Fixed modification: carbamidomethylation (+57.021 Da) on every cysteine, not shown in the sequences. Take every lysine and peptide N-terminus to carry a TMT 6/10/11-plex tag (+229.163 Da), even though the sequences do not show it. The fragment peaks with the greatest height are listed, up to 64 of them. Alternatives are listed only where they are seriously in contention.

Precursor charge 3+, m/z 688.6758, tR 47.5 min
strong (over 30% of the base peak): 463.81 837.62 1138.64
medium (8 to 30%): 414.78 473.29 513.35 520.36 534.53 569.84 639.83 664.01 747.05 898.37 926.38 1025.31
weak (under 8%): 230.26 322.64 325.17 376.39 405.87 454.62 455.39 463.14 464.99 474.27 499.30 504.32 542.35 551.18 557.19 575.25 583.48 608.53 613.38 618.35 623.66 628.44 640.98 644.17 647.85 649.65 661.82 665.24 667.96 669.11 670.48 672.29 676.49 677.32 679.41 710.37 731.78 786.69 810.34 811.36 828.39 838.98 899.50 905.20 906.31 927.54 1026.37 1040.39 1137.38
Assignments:
376.39  y1+
504.32  y2+
575.25  y3+
520.36  y7++
1025.31  b7+
513.35  b7++
661.82  b10++
322.64  y4-H3PO4++
499.30  b3-H3PO4+
731.78  b12-H3PO4++
898.37  a6+
414.78  y6-H3PO4++ or b6-H3PO4++
463.81  y6++ or b6++
569.84  y8++ or b8++
926.38  y6+ or b6+
1138.64  y8+ or b8+
1026.37  b7+ 13C
Putative IDs:
- TS(ph)VSQNVIPSS(ph)AQK [50%]
- TSVS(ph)QNVIPSS(ph)AQK [30%]
- T(ph)SVSQNVIPSS(ph)AQK [15%]
The site of the modification is ambiguous.

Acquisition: Sample organism: Homo sapiens. The sample: strain: HEK293T; material: cells; extract: phosphopeptide enrichment (Fe-NTA); fraction: 5. Enzymatic digestion was performed using trypsin. Data were collected with CID fragmentation on Orbitrap Fusion Lumos. MS2 resolution: low (0.5 m/z tolerance).